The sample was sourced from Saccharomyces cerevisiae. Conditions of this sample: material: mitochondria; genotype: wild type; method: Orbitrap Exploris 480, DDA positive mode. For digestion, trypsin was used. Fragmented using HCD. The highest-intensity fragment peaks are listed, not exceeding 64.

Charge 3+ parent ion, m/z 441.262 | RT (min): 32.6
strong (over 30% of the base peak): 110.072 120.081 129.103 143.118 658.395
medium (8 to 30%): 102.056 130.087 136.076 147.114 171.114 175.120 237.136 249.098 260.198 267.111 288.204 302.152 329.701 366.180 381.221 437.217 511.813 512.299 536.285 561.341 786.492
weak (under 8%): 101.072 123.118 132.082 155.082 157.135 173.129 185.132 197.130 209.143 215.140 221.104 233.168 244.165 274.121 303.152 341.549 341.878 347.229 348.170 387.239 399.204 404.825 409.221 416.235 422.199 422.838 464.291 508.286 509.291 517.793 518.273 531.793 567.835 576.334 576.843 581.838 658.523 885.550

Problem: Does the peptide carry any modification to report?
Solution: No, nothing to report.

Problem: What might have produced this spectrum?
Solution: GIEHVKPPGFIK
Confidence in the match: 99%
Alternative assignments: none found

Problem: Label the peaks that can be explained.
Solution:
143.118  a2
129.103  y1-H2O
658.395  y6
110.072  imm H
120.081  imm F
147.114  y1
561.341  y5
267.111  EH internal
130.087  y1-NH3
366.180  EHV internal
329.701  y6^2
249.098  EH-H2O internal
536.285  b5
786.492  y7
437.217  b4
171.114  b2
302.152  PGF internal
260.198  y2
102.056  imm E
237.136  HV internal
511.813  y9^2
381.221  b7^2
209.143  HV-CO internal
464.291  y4
518.273  b5-H2O
531.793  b10^2
399.204  PPGF internal
576.334  y10^2
409.221  a4
348.170  EHV-H2O internal
155.082  PG internal

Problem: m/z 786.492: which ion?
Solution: m/z 786.492 is assigned as y7, that is, the last 7 residues (KPPGFIK), charge 1+.

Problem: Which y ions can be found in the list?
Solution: y1, y2, y4, y5, y6, y7, y9 and y10.